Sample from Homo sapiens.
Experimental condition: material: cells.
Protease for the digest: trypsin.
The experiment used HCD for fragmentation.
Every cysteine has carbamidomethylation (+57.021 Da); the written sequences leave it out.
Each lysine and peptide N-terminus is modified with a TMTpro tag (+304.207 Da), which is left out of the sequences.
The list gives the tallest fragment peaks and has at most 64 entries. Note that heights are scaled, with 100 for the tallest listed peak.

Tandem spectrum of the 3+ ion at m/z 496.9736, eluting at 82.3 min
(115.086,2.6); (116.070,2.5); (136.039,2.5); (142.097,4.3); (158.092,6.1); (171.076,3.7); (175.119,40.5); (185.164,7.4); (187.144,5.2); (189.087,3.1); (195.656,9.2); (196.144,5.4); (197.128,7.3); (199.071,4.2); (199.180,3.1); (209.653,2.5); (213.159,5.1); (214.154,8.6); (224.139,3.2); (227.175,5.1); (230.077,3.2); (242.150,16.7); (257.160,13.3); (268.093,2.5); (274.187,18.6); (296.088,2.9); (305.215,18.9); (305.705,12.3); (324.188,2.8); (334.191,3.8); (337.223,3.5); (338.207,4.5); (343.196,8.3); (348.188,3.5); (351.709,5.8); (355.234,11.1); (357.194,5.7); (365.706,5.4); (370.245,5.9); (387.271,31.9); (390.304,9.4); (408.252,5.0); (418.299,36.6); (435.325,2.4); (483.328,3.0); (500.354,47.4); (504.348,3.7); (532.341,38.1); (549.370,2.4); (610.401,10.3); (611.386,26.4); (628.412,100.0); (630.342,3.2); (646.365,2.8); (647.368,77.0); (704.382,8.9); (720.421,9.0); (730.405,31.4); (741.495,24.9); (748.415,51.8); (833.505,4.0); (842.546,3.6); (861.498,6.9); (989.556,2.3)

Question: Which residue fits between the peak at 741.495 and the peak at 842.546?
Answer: The spacing comes out at 101.051. That corresponds to threonine (T), residue mass 101.048.

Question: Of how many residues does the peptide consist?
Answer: Number of residues: 10.

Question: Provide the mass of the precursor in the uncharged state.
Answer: With 1.00728 as the proton mass, (m/z − 1.00728) × 3 = 1487.899 Da.

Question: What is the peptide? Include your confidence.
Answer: LNDTIQLLVR
Est. probability: 99%

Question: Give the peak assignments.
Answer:
ion	m/z
y1-NH3	158.092
y1	175.119
internal LV-CO	185.164
internal LL-CO	199.180
internal LV	213.159
internal IQ-CO	214.154
internal LL	227.175
internal ND	230.077
internal IQ	242.150
y2-NH3	257.160
y2	274.187
whole tag	305.215
internal TIQ	343.196
internal IQL	355.234
y3-NH3	370.245
y3	387.271
a1	390.304
b1	418.299
y4-NH3	483.328
y4	500.354
a2	504.348
b2	532.341
y5-NH3	611.386
y5	628.412
b3-NH3	630.342
b3	647.368
a4	720.421
b4-H2O	730.405
y6	741.495
b4	748.415
a5	833.505
y7	842.546
b5	861.498
b6	989.556